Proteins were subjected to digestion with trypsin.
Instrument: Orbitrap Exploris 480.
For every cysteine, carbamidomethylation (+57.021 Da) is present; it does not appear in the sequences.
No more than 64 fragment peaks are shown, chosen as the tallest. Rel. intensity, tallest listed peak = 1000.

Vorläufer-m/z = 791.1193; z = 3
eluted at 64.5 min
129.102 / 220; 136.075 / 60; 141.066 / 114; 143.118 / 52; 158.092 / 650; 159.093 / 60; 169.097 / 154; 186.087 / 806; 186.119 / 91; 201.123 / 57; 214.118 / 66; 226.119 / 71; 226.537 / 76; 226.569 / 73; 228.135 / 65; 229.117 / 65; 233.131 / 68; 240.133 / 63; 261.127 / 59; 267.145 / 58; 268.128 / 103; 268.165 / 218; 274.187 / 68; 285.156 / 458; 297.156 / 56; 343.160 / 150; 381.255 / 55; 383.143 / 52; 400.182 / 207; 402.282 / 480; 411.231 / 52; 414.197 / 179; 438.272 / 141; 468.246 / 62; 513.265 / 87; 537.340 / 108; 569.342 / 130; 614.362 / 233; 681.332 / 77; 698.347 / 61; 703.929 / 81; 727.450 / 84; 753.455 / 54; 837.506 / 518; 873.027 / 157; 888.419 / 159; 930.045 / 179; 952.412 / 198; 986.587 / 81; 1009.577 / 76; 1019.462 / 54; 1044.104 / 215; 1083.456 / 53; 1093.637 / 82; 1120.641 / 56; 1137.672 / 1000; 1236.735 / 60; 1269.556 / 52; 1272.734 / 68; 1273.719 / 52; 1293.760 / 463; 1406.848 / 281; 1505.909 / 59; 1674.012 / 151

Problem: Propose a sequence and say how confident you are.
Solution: NAVDLNAPAVIGVPANKLPDVRK (99%)

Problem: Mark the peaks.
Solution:
129.102	y1-H2O+
158.092	a2+
169.097	internal AP
186.087	b2+
201.123	internal DL-CO
228.135	internal LN
229.117	internal DL
240.133	internal APA
267.145	b3-H2O+
268.128	b3-NH3+
268.165	internal PAV
285.156	b3+
343.160	internal DLN
400.182	b4+
402.282	y3+
411.231	internal PANK
414.197	internal DLNA
438.272	internal PAVIG
513.265	b5+
537.340	internal PAVIGV
569.342	y10++
614.362	y5+
698.347	b7+
703.929	y13++
727.450	y6+
753.455	y14++
837.506	y16++
873.027	y17++
930.045	y18++
986.587	y19++
1044.104	y20++
1093.637	y21++
1120.641	y10-NH3+
1137.672	y10+
1236.735	y11+
1293.760	y12+
1406.848	y13+
1505.909	y14+
1674.012	y16+

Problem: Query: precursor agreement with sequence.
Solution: The calculated m/z comes out at 791.1201, for an error of -1.0 ppm.

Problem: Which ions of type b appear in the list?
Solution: b2, b3, b4, b5 and b7.

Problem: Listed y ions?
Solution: y3, y5, y6, y10, y11, y12, y13, y14, y16, y17, y18, y19, y20 and y21.

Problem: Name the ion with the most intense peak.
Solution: At m/z 1137.672 the ion is y10+, which denotes the last 10 residues (PANKLPDVRK), charge 1+.